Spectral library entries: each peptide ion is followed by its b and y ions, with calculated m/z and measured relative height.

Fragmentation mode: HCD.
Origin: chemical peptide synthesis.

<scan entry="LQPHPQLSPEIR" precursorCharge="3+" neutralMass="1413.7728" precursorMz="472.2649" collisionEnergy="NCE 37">
<Mz>175.119 242.150 257.653 288.203 339.203 351.190 417.246 470.267 476.262 514.298 538.796 573.314 587.322 601.330 701.373 714.414 842.473 939.526 1076.585</Mz>
<int>0.12 0.13 0.04 0.28 0.05 0.01 0.02 0.09 0.01 0.18 0.05 0.02 0.01 0.14 0.01 0.20 0.11 1.00 0.03</int>
<ion>"y1" "b2" "y4 2+" "y2" "b3" "b6 2+" "y3" "y8 2+" "b4" "y4" "y9 2+" "b5" "y10 2+" "y5" "b6" "y6" "y7" "y8" "y9"</ion>
</scan>

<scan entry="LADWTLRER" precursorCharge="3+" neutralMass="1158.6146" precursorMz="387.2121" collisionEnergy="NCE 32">
<Mz>175.119 185.128 230.635 304.162 337.701 430.741 488.254 523.773 573.347 674.394</Mz>
<int>0.20 0.08 0.01 0.03 0.04 0.73 0.52 1.00 0.01 0.03</int>
<ion>"y1" "b2" "y3 2+" "y2" "y5 2+" "y6 2+" "y7 2+" "y8 2+" "y4" "y5"</ion>
</scan>

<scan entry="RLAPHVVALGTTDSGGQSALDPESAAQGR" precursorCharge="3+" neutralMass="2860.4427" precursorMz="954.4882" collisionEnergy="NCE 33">
<Mz>175.119 232.140 270.192 288.174 337.708 341.230 360.199 387.243 408.204 422.761 431.236 438.282 479.303 502.273 507.814 558.338 575.341 589.305 666.375 674.410 709.891 718.348 738.402 766.913 773.478 815.401 830.942 844.515 874.458 909.977 930.428 957.599 1014.621 1024.032 1043.512 1114.549 1201.581 1216.716 1329.639 1331.743 1386.661 1418.775 1443.682 1475.797 1530.714 1532.818 1660.877</Mz>
<int>0.04 0.04 0.02 0.19 0.15 0.11 0.05 0.12 0.07 0.21 0.07 0.02 0.04 0.05 0.03 0.01 0.11 0.14 0.05 0.13 0.01 0.04 0.01 0.03 0.15 1.00 0.04 0.10 0.04 0.02 0.18 0.12 0.04 0.01 0.12 0.09 0.11 0.01 0.01 0.06 0.02 0.02 0.03 0.02 0.03 0.03 0.01</int>
<ion>"y1" "y2" "b2" "b5 2+" "b6 2+" "b3" "y3" "b7 2+" "y8 2+" "b8 2+" "y4" "b4" "b9 2+" "y5" "b10 2+" "b11 2+" "b5" "y6" "b13 2+" "b6" "b14 2+" "y7" "b15 2+" "b16 2+" "b7" "y8" "b17 2+" "b8" "b18 2+" "b19 2+" "y9" "b9" "b10" "b21 2+" "y10" "y11" "y12" "b12" "y13" "b13" "y14" "b14" "y15" "b15" "y16" "b16" "b17"</ion>
</scan>

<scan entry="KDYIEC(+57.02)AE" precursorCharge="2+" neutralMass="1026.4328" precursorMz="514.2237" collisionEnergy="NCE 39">
<Mz>148.060 219.098 244.129 325.163 379.128 407.193 520.277 649.319 809.350 880.387</Mz>
<int>1.00 0.36 0.35 0.02 0.07 0.22 0.30 0.17 0.06 0.02</int>
<ion>"y1" "y2" "b2" "b5 2+" "y3" "b3" "b4" "b5" "b6" "b7"</ion>
</scan>

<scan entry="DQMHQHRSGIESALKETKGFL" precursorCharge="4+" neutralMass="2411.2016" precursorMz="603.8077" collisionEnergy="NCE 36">
<Mz>132.102 244.093 279.170 375.133 411.740 440.535 464.287 467.209 468.282 469.546 512.192 539.236 545.974 547.316 565.334 591.660 595.778 616.632 634.346 640.251 650.315 660.299 680.032 693.013 694.377 703.815 712.020 723.713 739.334 761.043 795.876 822.472 935.556</Mz>
<int>0.67 1.00 0.25 0.04 0.31 0.05 0.22 0.05 0.13 0.05 0.19 0.25 0.05 0.26 0.33 0.14 0.27 0.08 0.21 0.13 0.06 0.53 0.43 0.11 0.48 0.79 0.19 0.34 0.90 0.11 0.25 0.38 0.08</int>
<ion>"y1" "b2" "y2" "b3" "y7 2+" "b11 3+" "y4" "b7 2+" "y8 2+" "b12 3+" "b4" "b9 2+" "y15 3+" "y10 2+" "y5" "y16 3+" "b10 2+" "b16 3+" "y17 3+" "b5" "b17 3+" "b11 2+" "y18 3+" "b18 3+" "y6" "b12 2+" "b19 3+" "y19 3+" "b13 2+" "b20 3+" "b14 2+" "y7" "y8"</ion>
</scan>

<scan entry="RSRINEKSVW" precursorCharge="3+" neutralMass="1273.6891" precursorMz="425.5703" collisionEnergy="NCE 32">
<Mz>200.624 205.097 304.166 314.188 378.709 400.242 442.757 486.273 519.293 535.807 627.369 756.411 971.538</Mz>
<int>0.04 0.95 0.08 0.04 0.22 0.01 0.93 1.00 0.02 0.94 0.01 0.07 0.02</int>
<ion>"b3 2+" "y1" "y2" "b5 2+" "b6 2+" "b3" "b7 2+" "b8 2+" "y4" "b9 2+" "b5" "b6" "b8"</ion>
</scan>

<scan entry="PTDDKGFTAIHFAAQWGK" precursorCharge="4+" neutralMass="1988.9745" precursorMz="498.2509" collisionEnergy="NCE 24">
<Mz>147.113 199.108 279.132 314.135 381.177 390.214 395.196 404.211 444.219 467.219 467.898 472.741 518.272 521.281 523.761 557.257 559.623 564.801 589.309 592.291 597.965 615.325 631.648 660.346 717.370 800.891 807.415</Mz>
<int>0.16 0.09 0.04 0.14 0.05 0.13 0.28 0.23 0.24 0.06 0.21 0.14 0.06 0.09 0.10 0.10 0.40 0.11 0.29 0.50 0.37 0.29 1.00 0.33 0.19 0.08 0.21</int>
<ion>"y1" "b2" "b5 2+" "b3" "b7 2+" "y3" "b11 3+" "y7 2+" "b12 3+" "b9 2+" "b13 3+" "y8 2+" "y4" "y14 3+" "b10 2+" "b5" "y15 3+" "y10 2+" "y5" "b11 2+" "y16 3+" "y11 2+" "y17 3+" "y6" "y13 2+" "b15 2+" "y7"</ion>
</scan>

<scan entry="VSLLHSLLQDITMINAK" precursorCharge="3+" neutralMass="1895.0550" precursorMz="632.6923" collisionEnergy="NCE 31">
<Mz>147.113 187.108 218.150 288.662 300.192 332.193 339.186 375.729 395.728 432.271 445.277 496.300 517.271 550.335 553.814 576.317 610.356 637.367 660.880 677.365 742.401 750.451 790.449 855.485 863.535 875.482 899.001 905.476 991.594 1033.535 1106.620 1146.619 1219.704 1346.735</Mz>
<int>0.05 0.11 0.05 0.01 0.02 0.23 0.04 0.01 0.01 0.02 0.24 0.03 0.01 0.07 0.14 0.28 0.01 0.09 0.03 1.00 0.03 0.22 0.17 0.02 0.25 0.01 0.05 0.34 0.06 0.07 0.32 0.02 0.01 0.02</int>
<ion>"y1" "b2" "y2" "y5 2+" "b3" "y3" "y6 2+" "b7 2+" "y7 2+" "b8 2+" "y4" "b9 2+" "y9 2+" "b5" "b10 2+" "y5" "b11 2+" "b6" "b12 2+" "y6" "y13 2+" "b7" "y7" "y15 2+" "b8" "b16 2+" "y16 2+" "y8" "b9" "y9" "b10" "y10" "b11" "y12"</ion>
</scan>

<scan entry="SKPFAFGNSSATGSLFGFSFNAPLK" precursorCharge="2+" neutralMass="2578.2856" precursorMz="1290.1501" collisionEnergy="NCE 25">
<Mz>216.134 357.250 428.287 460.255 531.293 542.330 678.361 689.398 735.382 776.430 936.457 980.520 1094.526 1112.029 1127.588 1182.587 1195.574 1240.672 1246.634 1384.726 1452.712 1485.774 1556.811 1599.780 1643.843 1730.875 1803.870 1901.939</Mz>
<int>0.04 0.34 0.07 0.04 0.06 0.06 0.09 0.06 0.04 0.11 0.03 0.18 0.05 0.05 0.09 1.00 0.07 0.04 0.04 0.12 0.07 0.11 0.04 0.06 0.05 0.09 0.07 0.11</int>
<ion>"b2" "y3" "y4" "b4" "b5" "y5" "b6" "y6" "b7" "y7" "b9" "y9" "b11" "b22 2+" "y10" "y23 2+" "b12" "y11" "y24 2+" "y13" "b15" "y14" "y15" "b16" "y16" "y17" "b18" "y19"</ion>
</scan>

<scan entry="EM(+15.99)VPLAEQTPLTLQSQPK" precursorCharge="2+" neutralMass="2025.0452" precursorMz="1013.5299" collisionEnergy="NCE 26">
<Mz>244.166 277.085 376.154 587.315 657.328 786.370 801.446 825.957 875.491 1011.583 1015.477 1112.631 1240.690 1369.732 1440.769 1553.853 1650.906</Mz>
<int>0.12 0.17 0.14 0.09 0.10 0.04 0.08 1.00 0.18 0.42 0.06 0.24 0.19 0.28 0.18 0.06 0.31</int>
<ion>"y2" "b2" "b3" "y5" "b6" "b7" "y7" "y15 2+" "y16 2+" "y9" "b9" "y10" "y11" "y12" "y13" "y14" "y15"</ion>
</scan>